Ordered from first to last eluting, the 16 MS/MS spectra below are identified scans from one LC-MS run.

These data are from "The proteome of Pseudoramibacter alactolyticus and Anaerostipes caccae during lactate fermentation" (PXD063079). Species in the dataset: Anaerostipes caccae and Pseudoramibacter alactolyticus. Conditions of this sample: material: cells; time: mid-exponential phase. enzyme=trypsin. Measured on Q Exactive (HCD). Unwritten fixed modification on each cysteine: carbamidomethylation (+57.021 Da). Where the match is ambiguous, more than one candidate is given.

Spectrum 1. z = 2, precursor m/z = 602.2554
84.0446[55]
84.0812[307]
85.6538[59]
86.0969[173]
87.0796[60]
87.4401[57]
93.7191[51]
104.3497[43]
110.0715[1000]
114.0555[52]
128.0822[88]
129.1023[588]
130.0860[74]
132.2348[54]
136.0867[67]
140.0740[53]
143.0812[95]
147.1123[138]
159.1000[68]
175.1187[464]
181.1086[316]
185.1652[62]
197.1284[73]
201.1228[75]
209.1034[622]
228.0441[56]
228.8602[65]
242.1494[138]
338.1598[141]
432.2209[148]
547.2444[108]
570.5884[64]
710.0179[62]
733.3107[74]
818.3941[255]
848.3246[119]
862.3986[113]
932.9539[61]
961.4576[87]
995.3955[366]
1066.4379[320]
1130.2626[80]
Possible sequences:
  HAFDADDQER	0.99
PTMs: none
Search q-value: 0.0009
Protein match: Chaperone protein HtpG (htpG, E6MI20)
Measured neutral mass: 1202.496 Da
Ion assignments:
imm. E-H2O	84.0446
imm. H	110.0715
y1	175.1187
a2	181.1086
b2	209.1034
b3-H2O	338.1598
y3	432.2209
y4	547.2444
y6	733.3107
y7	848.3246
y8	995.3955
y9	1066.4379

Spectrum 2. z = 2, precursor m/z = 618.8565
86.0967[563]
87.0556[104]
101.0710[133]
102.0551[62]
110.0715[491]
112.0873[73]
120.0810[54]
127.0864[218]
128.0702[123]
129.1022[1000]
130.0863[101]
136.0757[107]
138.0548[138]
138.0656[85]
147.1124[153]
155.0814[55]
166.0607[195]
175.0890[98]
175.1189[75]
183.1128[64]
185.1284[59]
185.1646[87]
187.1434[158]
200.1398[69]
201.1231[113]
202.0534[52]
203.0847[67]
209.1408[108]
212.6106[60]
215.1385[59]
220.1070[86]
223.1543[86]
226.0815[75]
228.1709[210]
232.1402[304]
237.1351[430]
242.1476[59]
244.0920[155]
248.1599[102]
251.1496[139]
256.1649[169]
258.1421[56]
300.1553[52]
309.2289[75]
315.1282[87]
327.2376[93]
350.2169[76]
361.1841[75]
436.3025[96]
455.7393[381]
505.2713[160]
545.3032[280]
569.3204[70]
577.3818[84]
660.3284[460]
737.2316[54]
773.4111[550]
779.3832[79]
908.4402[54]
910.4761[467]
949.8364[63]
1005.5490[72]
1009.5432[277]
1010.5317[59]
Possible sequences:
  VKVHLDAIEGR	0.99
PTMs: none
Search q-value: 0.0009
Protein match: Thioesterase family protein (HMP0721_1148, E6MGL5)
Measured neutral mass: 1235.698 Da
Ion assignments:
imm. L/I	86.0967
imm. E	102.0551
imm. H	110.0715
imm. R-NH3	112.0873
y1	175.1189
internal-AI	185.1284
internal-VH-CO	209.1408
internal-HL-CO	223.1543
b2	228.1709
y2	232.1402
internal-VH	237.1351
internal-HL	251.1496
internal-LDA	300.1553
b3-H2O	309.2289
b3	327.2376
internal-VHL	350.2169
y3	361.1841
y8²⁺	455.7393
y9²⁺	505.2713
y5	545.3032
y10²⁺	569.3204
b5	577.3818
y6	660.3284
y7	773.4111
y8	910.4761
y9	1009.5432

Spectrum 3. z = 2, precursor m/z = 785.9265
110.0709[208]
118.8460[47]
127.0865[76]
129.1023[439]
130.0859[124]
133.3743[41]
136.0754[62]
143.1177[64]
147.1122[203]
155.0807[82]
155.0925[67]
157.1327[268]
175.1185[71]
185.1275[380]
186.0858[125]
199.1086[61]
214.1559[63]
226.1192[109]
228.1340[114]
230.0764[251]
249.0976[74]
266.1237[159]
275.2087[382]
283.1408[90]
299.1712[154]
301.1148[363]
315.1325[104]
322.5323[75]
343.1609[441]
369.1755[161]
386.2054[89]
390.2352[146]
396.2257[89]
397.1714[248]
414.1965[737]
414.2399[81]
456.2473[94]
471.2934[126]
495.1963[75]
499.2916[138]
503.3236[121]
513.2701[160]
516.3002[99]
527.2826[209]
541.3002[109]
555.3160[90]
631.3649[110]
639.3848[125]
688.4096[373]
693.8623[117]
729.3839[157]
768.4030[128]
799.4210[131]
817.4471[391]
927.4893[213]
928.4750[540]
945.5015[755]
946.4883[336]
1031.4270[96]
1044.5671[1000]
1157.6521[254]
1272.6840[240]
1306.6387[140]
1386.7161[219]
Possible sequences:
  IANDLVQEGQIDKK	0.99
PTMs: none
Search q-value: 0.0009
Protein match: Pyruvate, phosphate dikinase (ppdK, E6MEY3)
Measured neutral mass: 1569.838 Da
Ion assignments:
y1-H2O	129.1023
y1-NH3	130.0859
y1	147.1122
a2	157.1327
b2	185.1275
internal-AN	186.0858
internal-VQ	228.1340
internal-ND	230.0764
y2	275.2087
b3	299.1712
internal-AND	301.1148
internal-QEG	315.1325
internal-NDL	343.1609
a4	386.2054
y3	390.2352
b4-NH3	397.1714
b4	414.1965
internal-DLVQ	456.2473
y4	503.3236
b5	527.2826
y5	631.3649
y6	688.4096
y12²⁺	693.8623
y13²⁺	729.3839
y7-H2O	799.4210
y7	817.4471
y8-H2O	927.4893
y8-NH3	928.4750
y8	945.5015
y9	1044.5671
y10	1157.6521
y11	1272.6840
y12	1386.7161

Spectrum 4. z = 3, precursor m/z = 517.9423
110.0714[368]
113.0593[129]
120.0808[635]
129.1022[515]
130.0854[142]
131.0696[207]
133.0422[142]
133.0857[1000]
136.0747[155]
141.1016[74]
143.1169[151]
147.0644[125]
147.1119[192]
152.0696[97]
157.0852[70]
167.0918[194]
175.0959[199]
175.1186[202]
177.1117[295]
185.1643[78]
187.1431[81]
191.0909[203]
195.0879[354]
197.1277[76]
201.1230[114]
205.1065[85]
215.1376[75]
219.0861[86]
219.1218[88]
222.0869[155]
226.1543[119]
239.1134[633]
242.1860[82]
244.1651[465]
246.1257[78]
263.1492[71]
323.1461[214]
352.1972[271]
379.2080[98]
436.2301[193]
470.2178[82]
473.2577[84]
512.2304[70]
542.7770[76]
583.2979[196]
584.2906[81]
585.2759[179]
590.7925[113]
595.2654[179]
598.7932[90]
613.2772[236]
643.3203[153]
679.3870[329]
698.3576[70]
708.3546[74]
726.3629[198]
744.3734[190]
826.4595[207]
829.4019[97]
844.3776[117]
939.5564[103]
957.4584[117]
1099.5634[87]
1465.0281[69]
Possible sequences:
  THLTCLFGHQLPK	0.99
PTMs: only the fixed ones
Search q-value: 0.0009
Protein match: UDP-N-acetylmuramoylalanine--D-glutamate ligase (murD, E6MGC8)
Measured neutral mass: 1550.805 Da
Ion assignments:
imm. H	110.0714
imm. F	120.0808
y1-H2O	129.1022
y1-NH3	130.0854
imm. C(cam)	133.0422
y1	147.1119
y2-H2O	226.1543
b2	239.1134
y2	244.1651
internal-GHQ	323.1461
b3	352.1972
internal-HQL	379.2080
internal-GHQL	436.2301
internal-HLTC	512.2304
a5	585.2759
b5-H2O	595.2654
b5	613.2772
y6	679.3870
b6-H2O	708.3546
b6	726.3629
y7	826.4595
y8	939.5564
y9	1099.5634

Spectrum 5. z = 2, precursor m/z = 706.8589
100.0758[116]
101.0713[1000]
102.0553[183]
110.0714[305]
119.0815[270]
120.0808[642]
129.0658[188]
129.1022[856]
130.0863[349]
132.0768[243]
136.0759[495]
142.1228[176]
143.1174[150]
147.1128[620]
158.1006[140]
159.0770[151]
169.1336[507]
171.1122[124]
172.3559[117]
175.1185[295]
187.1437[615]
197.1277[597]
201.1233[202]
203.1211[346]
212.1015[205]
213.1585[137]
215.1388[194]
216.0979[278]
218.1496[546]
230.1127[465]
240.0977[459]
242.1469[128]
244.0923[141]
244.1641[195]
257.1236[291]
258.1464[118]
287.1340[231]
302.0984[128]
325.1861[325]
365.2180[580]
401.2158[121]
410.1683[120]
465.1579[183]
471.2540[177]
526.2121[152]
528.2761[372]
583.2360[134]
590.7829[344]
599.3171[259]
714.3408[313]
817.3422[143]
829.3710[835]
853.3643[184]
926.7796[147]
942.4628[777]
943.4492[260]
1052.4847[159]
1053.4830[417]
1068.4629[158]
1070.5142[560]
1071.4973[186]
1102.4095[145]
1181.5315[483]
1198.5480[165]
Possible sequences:
  LTQQLDDAYFAK	0.99
PTMs: none
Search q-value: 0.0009
Protein match: Glutamine--fructose-6-phosphate aminotransferase [isomerizing] (glmS, E6MEZ2)
Measured neutral mass: 1411.703 Da
Ion assignments:
imm. Q	101.0713
imm. F	120.0808
y1-H2O	129.1022
y1-NH3	130.0863
imm. Y	136.0759
y1	147.1128
a2	187.1437
b2-H2O	197.1277
y2-NH3	201.1233
internal-TQ-H2O	212.1015
b2	215.1388
y2	218.1496
internal-TQ	230.1127
internal-QQ	257.1236
internal-DDA	302.0984
b3-H2O	325.1861
y3	365.2180
internal-DDAY	465.1579
b4	471.2540
y4	528.2761
y10-H2O²⁺	590.7829
y5	599.3171
y6	714.3408
y7	829.3710
y8	942.4628
y9-NH3	1053.4830
y9	1070.5142

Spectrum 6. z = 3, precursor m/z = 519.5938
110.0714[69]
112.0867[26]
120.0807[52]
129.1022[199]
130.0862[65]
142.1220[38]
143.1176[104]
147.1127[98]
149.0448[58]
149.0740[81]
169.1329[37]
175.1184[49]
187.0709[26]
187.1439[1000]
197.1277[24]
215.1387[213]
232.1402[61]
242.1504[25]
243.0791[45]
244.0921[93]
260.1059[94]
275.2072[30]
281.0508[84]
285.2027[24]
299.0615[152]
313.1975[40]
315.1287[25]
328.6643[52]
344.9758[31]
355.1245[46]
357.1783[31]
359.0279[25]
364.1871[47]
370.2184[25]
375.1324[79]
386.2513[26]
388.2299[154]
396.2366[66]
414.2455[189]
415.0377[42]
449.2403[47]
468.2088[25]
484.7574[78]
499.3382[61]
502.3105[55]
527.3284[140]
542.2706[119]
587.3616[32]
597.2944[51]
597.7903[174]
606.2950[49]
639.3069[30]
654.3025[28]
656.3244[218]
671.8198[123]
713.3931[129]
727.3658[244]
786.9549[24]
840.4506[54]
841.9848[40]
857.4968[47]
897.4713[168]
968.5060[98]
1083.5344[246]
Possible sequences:
  TIMQDAGLAHMGVGR	0.99
PTMs: none
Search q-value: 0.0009
Protein match: Cell division protein FtsZ (ftsZ, E6MGC4)
Measured neutral mass: 1555.760 Da
Ion assignments:
imm. H	110.0714
imm. R-NH3	112.0867
y1	175.1184
internal-DA	187.0709
a2	187.1439
b2-H2O	197.1277
b2	215.1387
y2	232.1402
internal-AGL	242.1504
internal-QD	244.0921
internal-MQ	260.1059
y3-H2O	313.1975
internal-QDA	315.1287
y6²⁺	328.6643
internal-DAGL	357.1783
y7²⁺	364.1871
y4-H2O	370.2184
internal-MQD	375.1324
y4	388.2299
y9²⁺	449.2403
y10²⁺	484.7574
y11²⁺	542.2706
y12-H2O²⁺	597.2944
y12-NH3²⁺	597.7903
y12²⁺	606.2950
y6-NH3	639.3069
y6	656.3244
y13²⁺	671.8198
y7	727.3658
y8	840.4506
y9	897.4713
y10	968.5060
y11	1083.5344

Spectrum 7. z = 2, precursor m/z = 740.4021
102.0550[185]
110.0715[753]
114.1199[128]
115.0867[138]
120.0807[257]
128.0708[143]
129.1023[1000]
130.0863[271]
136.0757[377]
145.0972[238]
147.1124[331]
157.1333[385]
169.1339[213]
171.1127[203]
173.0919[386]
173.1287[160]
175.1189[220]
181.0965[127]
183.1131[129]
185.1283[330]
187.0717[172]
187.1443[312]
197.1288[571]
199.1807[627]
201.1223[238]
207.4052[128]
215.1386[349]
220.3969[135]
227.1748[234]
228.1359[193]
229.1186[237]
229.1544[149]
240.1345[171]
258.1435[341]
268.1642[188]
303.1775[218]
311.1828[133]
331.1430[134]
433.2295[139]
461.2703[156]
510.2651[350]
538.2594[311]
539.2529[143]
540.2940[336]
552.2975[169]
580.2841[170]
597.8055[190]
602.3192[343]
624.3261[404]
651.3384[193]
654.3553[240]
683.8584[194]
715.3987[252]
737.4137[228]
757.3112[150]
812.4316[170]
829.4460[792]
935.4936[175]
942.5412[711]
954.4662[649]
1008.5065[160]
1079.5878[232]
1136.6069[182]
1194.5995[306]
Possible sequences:
  TALDHLNLGLEAGR	0.99
PTMs: none
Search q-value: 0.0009
Protein match: ABC transporter, ATP-binding protein (HMP0721_0133, E6MDQ1)
Measured neutral mass: 1478.790 Da
Ion assignments:
imm. E	102.0550
imm. H	110.0715
a2	145.0972
b2	173.0919
y1	175.1189
b3-H2O	268.1642
y3	303.1775
a5	510.2651
b5	538.2594
y10²⁺	540.2940
y11²⁺	597.8055
y6	602.3192
b6	651.3384
y12²⁺	654.3553
y7	715.3987
y8-NH3	812.4316
y8	829.4460
b9	935.4936
y9	942.5412
y10	1079.5878
y11	1194.5995

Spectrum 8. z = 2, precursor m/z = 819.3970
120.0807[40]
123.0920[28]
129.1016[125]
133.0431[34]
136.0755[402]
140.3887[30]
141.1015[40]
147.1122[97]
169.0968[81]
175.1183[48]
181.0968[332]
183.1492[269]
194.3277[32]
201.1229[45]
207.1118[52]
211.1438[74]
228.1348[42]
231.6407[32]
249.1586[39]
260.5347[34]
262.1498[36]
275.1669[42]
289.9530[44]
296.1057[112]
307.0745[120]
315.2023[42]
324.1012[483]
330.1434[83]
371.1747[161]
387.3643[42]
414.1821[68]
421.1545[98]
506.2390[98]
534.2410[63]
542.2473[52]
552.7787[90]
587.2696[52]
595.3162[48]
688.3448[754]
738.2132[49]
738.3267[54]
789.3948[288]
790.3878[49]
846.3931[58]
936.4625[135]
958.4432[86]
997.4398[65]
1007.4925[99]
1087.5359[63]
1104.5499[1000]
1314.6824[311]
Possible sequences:
  YCPLPAFTPGMQQK	0.99
PTMs: only the fixed ones
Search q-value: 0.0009
Protein match: Indolepyruvate oxidoreductase subunit IorA (iorA, E6MF40)
Measured neutral mass: 1636.779 Da
Ion assignments:
imm. F	120.0807
y1-H2O	129.1016
imm. C(cam)	133.0431
imm. Y	136.0755
internal-PA-CO	141.1015
y1	147.1122
internal-PA	169.0968
internal-PL-CO	183.1492
internal-PL	211.1438
y2	275.1669
a2	296.1057
b2	324.1012
internal-CPL	371.1747
internal-PGMQ	414.1821
b3	421.1545
a4	506.2390
b4	534.2410
y10²⁺	552.7787
y6	688.3448
y7	789.3948
y8	936.4625
y9	1007.4925
y10-NH3	1087.5359
y10	1104.5499
y12	1314.6824

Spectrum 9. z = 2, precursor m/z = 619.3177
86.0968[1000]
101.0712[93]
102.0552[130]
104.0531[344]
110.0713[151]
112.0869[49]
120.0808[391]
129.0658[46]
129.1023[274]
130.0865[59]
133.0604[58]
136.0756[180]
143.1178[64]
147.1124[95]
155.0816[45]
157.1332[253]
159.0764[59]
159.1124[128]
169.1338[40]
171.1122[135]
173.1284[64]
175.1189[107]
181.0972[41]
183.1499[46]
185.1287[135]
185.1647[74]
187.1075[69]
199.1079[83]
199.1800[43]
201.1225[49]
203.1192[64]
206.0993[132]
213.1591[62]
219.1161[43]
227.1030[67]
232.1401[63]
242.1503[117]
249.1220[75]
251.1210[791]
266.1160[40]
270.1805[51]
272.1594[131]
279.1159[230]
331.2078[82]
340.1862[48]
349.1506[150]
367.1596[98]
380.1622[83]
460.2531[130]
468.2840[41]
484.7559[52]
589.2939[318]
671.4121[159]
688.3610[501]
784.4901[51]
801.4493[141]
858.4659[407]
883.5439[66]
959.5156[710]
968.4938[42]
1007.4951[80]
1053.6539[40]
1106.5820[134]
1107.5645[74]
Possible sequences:
  MFTGLVEEVGR	0.99
PTMs: none
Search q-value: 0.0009
Protein match: Riboflavin synthase (ribE, E6MEE3)
Measured neutral mass: 1236.621 Da
Ion assignments:
imm. L/I	86.0968
imm. E	102.0552
imm. M	104.0531
imm. R-NH3	112.0869
imm. F	120.0808
internal-GL-CO	143.1178
internal-TG	159.0764
internal-GL	171.1122
y1	175.1189
internal-LV-CO	185.1647
internal-LV	213.1591
y2	232.1401
internal-FT	249.1220
a2	251.1210
internal-GLV	270.1805
internal-TGL	272.1594
b2	279.1159
y3	331.2078
b3	380.1622
y4	460.2531
y5	589.2939
y6	688.3610
y7	801.4493
y8	858.4659
y9	959.5156
y10	1106.5820

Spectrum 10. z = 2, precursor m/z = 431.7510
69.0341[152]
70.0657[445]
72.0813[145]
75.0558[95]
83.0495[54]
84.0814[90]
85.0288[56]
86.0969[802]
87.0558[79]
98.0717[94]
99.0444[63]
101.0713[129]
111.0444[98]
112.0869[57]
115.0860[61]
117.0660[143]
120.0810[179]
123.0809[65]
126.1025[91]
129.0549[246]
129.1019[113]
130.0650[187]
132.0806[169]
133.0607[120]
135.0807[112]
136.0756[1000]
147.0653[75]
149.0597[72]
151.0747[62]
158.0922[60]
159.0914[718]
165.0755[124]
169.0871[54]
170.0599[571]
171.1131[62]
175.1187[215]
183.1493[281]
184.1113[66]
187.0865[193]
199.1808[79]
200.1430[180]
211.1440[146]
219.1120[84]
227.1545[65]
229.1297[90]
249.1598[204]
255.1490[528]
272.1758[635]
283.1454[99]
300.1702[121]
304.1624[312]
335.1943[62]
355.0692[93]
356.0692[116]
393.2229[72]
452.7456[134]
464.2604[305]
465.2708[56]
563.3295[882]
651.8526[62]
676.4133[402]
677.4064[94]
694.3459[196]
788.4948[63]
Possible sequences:
  WLVAFAR	0.99
PTMs: none
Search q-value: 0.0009
Protein match: Small ribosomal subunit protein uS7 (rpsG, E6MHN6)
Measured neutral mass: 861.487 Da
Ion assignments:
imm. V	72.0813
imm. L/I	86.0969
imm. R-NH3	112.0869
imm. F	120.0810
y1-NH3	158.0922
imm. W	159.0914
y1	175.1187
y2-NH3	229.1297
a2	272.1758
b2	300.1702
y3	393.2229
y4	464.2604
y5	563.3295
y6	676.4133

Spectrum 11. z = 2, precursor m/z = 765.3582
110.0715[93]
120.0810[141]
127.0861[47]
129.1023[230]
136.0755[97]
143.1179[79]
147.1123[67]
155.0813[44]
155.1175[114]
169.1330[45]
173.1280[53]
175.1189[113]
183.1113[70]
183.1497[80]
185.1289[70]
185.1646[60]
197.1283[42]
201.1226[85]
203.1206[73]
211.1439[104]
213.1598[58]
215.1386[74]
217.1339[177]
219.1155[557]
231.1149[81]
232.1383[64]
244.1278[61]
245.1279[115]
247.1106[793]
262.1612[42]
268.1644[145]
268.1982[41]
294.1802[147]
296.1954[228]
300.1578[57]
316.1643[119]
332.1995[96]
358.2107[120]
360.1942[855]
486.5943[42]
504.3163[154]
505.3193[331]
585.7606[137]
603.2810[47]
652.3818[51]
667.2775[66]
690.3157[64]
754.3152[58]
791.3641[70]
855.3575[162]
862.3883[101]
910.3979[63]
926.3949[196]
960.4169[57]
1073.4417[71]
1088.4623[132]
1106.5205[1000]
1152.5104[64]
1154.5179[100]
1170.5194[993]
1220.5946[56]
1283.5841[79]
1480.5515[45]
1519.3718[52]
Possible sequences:
  M[Oxidation]VIPFATSGSSGM[Oxidation]GR	0.99
PTMs: oxidation on M1 and oxidation on M13
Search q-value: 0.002
Protein match: Flavodoxin (HMP0721_2385, E6MK49)
Measured neutral mass: 1528.702 Da
Ion assignments:
imm. F	120.0810
y1	175.1189
b2-CH4SO	183.1113
internal-IP-CO	183.1497
internal-VI-CO	185.1646
internal-IP	211.1439
internal-VI	213.1598
internal-PF-CO	217.1339
a2	219.1155
y2	232.1383
internal-PF	245.1279
b2	247.1106
b3-CH4SO	296.1954
internal-PFA	316.1643
a3	332.1995
internal-IPF	358.2107
b3	360.1942
y12²⁺	585.7606
y7-CH4SO	603.2810
y7	667.2775
y8-CH4SO	690.3157
y8	754.3152
y9-CH4SO	791.3641
y9	855.3575
y10	926.3949
y11	1073.4417
y12-CH4SO	1106.5205
y12-H2O	1152.5104
y12	1170.5194
y13	1283.5841

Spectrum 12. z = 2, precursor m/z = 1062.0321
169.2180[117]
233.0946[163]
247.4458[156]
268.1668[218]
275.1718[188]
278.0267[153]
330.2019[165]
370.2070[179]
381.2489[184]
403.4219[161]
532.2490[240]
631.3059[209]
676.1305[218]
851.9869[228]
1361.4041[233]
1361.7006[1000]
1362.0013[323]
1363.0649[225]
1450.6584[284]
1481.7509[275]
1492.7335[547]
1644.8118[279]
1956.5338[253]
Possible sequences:
  TMLDAVMPAKEAYDAGIAAGK	0.90
PTMs: none
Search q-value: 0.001
Protein match: phosphoenolpyruvate--glycerone phosphotransferase (dhaL, E6MJW9)
Measured neutral mass: 2122.050 Da
Ion assignments:
b2	233.0946
y3	275.1718
b5	532.2490
b6	631.3059
y14	1361.7006
y15	1492.7335
y17-H2O	1644.8118

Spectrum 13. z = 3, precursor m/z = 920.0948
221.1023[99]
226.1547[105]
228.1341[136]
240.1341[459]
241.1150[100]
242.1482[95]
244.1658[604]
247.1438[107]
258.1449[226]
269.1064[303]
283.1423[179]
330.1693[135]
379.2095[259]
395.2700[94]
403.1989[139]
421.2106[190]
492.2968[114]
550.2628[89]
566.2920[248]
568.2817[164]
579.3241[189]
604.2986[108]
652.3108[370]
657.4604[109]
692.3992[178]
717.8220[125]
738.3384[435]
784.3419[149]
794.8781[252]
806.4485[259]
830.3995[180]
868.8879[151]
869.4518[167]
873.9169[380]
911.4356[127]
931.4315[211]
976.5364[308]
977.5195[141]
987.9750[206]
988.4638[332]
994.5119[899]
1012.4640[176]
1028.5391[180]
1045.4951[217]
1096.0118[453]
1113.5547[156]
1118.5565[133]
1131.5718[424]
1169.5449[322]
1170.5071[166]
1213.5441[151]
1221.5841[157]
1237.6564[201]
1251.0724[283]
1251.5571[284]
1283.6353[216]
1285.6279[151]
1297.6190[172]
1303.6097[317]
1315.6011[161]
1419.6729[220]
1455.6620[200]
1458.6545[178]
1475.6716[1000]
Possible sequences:
  KEYFTDLDSAIGDGDHGMNLSIGFR	0.99
PTMs: none
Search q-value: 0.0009
Protein match: phosphoenolpyruvate--glycerone phosphotransferase (dhaL, E6MG44)
Measured neutral mass: 2757.263 Da
Ion assignments:
internal-NL	228.1341
b2-H2O	240.1341
b2-NH3	241.1150
internal-AIG	242.1482
b2	258.1449
internal-TDL	330.1693
y3	379.2095
b3-H2O	403.1989
b3	421.2106
y4	492.2968
b4-H2O	550.2628
y10²⁺	566.2920
b4	568.2817
y5	579.3241
y12²⁺	652.3108
y6	692.3992
y14²⁺	738.3384
b6	784.3419
y15²⁺	794.8781
y7	806.4485
y16²⁺	830.3995
y17²⁺	873.9169
y18²⁺	931.4315
y19²⁺	987.9750
y9	994.5119
b8	1012.4640
y20²⁺	1045.4951
y21²⁺	1096.0118
y10-H2O	1113.5547
y10	1131.5718
y22²⁺	1169.5449
y23²⁺	1251.0724
b11	1283.6353
y12-H2O	1285.6279
y12	1303.6097
y24²⁺	1315.6011
b13	1455.6620
y14-NH3	1458.6545
y14	1475.6716

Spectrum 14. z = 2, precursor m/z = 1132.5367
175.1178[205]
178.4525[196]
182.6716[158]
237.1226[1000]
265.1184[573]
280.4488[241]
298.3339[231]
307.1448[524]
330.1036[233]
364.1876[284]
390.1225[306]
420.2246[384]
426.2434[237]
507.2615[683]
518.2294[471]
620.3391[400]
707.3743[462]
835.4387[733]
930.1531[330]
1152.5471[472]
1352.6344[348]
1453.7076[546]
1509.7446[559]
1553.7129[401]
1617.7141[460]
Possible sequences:
  TYVGNIM[Oxidation]TSLDM[Oxidation]AGASISLCK	0.90
PTMs: oxidation on M7 and oxidation on M12
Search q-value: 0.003
Protein match: phosphoenolpyruvate--glycerone phosphotransferase (dhaK, E6MJW8)
Measured neutral mass: 2263.059 Da
Ion assignments:
a2	237.1226
b2	265.1184
y2	307.1448
b3	364.1876
y3	420.2246
y4	507.2615
b5-NH3	518.2294
y5	620.3391
y6	707.3743
y8	835.4387

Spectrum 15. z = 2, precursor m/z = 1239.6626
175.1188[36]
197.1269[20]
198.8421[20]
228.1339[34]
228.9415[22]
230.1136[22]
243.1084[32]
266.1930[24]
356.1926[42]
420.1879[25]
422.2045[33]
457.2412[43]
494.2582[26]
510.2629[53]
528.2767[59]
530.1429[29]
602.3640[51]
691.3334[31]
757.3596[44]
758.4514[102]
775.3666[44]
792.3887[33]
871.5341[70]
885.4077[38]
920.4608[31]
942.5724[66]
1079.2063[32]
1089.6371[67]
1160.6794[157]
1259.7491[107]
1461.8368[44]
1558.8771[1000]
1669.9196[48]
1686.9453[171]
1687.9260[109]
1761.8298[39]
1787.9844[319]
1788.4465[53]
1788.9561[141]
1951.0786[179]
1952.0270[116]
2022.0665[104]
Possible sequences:
  LNQTAYTQPAMVAFAIGVTNVLR	0.99
PTMs: none
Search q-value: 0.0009
Protein match: Malonyl CoA-acyl carrier protein transacylase (fabD, E6MHX1)
Measured neutral mass: 2477.311 Da
Ion assignments:
y1	175.1188
b2	228.1339
internal-QT	230.1136
internal-NQ	243.1084
b3	356.1926
b4	457.2412
b5-H2O	510.2629
b5	528.2767
y5	602.3640
b6	691.3334
y7	758.4514
b7-NH3	775.3666
b7	792.3887
y8	871.5341
y9	942.5724
y10	1089.6371
y11	1160.6794
y12	1259.7491
y14	1461.8368
y15	1558.8771
y16-NH3	1669.9196
y16	1686.9453
y17	1787.9844
y19	2022.0665

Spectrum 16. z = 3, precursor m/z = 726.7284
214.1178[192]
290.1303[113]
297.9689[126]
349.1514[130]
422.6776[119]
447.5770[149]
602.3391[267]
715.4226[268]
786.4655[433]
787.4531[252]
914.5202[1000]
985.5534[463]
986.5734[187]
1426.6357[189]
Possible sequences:
  VNYALEGSIFVAGAAIQWLR	0.90
PTMs: none
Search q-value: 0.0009
Protein match: Glycerol kinase (glpK, E6MJW5)
Measured neutral mass: 2177.163 Da
Ion assignments:
b2	214.1178
internal-NYA	349.1514
y4	602.3391
y5	715.4226
y6	786.4655
y8	914.5202
y9	985.5534